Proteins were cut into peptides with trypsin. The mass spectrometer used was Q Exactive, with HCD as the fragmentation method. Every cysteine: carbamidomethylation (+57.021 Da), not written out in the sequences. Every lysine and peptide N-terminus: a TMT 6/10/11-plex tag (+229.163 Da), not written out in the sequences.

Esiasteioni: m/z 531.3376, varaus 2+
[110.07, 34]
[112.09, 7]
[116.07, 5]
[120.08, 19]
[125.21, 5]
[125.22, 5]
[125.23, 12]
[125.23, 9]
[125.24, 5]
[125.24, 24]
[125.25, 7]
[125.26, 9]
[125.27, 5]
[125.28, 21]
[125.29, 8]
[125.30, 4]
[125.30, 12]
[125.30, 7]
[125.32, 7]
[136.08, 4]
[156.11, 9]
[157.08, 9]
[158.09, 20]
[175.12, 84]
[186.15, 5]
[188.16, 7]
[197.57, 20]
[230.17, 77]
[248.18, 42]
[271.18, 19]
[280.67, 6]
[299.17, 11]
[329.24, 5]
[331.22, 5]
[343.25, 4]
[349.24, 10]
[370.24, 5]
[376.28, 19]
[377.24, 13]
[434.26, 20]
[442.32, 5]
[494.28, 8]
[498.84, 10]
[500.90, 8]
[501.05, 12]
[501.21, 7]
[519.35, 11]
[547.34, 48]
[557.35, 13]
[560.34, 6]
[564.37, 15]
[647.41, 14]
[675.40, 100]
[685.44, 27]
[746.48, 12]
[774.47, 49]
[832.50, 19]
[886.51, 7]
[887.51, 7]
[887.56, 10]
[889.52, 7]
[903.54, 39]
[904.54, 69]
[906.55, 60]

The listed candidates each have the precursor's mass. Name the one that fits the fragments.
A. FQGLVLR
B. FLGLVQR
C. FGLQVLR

Candidate C, FGLQVLR.

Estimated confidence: 98%
Peak identities: 175.12 = y1 +R, 685.44 = y6, 377.24 = b1 +F, 434.26 = b2 +G, 547.34 = b3 +L, 675.40 = b4 +Q, 774.47 = b5 +V, 887.56 = b6 +L, 158.09 = y1-17, 271.18 = y2-17, 370.24 = y3-17, 349.24 = a1, 519.35 = a3, 647.41 = a4, 746.48 = a5, 299.17 = internal GLQ, 112.09 = immonium R-17, 120.08 = immonium F, 230.17 = whole tag